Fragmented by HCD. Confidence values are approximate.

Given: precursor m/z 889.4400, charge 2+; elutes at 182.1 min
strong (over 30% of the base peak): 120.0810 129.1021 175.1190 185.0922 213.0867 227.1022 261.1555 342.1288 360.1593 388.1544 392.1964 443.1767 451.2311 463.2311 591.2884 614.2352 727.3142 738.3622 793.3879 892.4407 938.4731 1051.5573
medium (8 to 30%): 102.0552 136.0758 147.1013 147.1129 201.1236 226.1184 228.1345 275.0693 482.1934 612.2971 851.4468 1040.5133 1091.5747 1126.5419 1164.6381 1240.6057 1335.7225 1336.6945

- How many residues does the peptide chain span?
  16 residues.

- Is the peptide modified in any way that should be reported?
  No.

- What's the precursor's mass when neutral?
  Subtract 1.00728 from the m/z and multiply the result by 2: 1776.865 Da.

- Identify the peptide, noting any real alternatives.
  DPETGNIISLFQAMNK (99%)

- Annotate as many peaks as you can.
  147.11 [y1] | 261.16 [y2] | 392.20 [y3] | 463.23 [y4] | 591.29 [y5] | 738.36 [y6] | 851.45 [y7] | 938.47 [y8] | 1051.56 [y9] | 1164.64 [y10] | 1335.72 [y12] | 213.09 [b2] | 342.13 [b3] | 443.18 [b4] | 614.24 [b6] | 727.31 [b7] | 1040.51 [b10] | 129.10 [y1-H2O] | 482.19 [b5-H2O] | 185.09 [a2] | 201.12 [int IS] | 227.10 [int PE] | 228.13 [int NI] | 612.30 [int PETGNI] | 102.06 [Imm-E] | 120.08 [Imm-F]

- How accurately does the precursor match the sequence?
  By calculation the m/z is 889.4431, which means an error of -3.5 ppm.

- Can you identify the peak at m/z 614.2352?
  m/z 614.2352 is b6: the first 6 residues (DPETGN), charge 1+.